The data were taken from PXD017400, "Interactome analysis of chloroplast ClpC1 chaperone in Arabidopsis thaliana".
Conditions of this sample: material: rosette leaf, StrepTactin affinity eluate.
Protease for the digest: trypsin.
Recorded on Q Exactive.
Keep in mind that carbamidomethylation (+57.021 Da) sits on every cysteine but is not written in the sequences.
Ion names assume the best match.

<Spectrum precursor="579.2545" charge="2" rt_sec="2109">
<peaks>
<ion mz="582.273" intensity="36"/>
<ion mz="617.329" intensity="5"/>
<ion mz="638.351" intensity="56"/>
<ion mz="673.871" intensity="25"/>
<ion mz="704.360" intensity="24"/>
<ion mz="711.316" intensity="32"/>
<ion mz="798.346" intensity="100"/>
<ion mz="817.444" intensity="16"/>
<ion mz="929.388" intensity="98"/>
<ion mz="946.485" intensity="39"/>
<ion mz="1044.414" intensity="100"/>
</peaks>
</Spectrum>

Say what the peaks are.
582.273 y4
711.316 y5
798.346 y6
929.388 y7
1044.414 y8

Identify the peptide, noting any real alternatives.
LDMSEFMER
Estimated confidence: 99%

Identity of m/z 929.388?
The peak at m/z 929.388 comes from y7, that is, the last 7 residues (MSEFMER), charge 1+.